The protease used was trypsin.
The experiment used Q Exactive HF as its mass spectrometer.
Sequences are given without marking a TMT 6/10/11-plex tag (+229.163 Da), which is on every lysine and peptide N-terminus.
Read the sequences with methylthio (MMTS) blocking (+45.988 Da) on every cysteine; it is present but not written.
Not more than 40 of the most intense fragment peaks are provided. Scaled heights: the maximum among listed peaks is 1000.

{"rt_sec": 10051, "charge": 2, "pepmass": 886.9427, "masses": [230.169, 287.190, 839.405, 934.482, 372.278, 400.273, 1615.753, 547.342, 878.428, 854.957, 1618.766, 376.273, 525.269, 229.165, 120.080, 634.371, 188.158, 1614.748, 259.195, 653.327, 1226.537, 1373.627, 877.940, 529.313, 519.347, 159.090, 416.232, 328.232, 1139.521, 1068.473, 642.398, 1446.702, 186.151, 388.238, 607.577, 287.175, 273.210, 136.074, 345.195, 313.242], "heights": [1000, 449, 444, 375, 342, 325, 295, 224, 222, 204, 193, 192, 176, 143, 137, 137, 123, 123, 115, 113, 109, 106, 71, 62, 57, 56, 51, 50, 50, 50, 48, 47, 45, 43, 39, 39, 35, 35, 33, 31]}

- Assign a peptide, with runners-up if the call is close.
  1. GLFSANDWQCK (confidence 99%)

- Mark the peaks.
  120.080 = imm F, 159.090 = imm W, 230.169 = tag ion, 259.195 = a1, 287.190 = b1, 372.278 = a2, 376.273 = y1, 400.273 = b2, 519.347 = a3, 525.269 = y2, 547.342 = b3, 634.371 = b4, 653.327 = y3, 839.405 = y4, 877.940 = parent-H2O++, 878.428 = parent-NH3++, 934.482 = b7, 1068.473 = y6, 1226.537 = y8

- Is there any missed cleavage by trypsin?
  No.

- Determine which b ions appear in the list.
  b1, b2, b3, b4 and b7.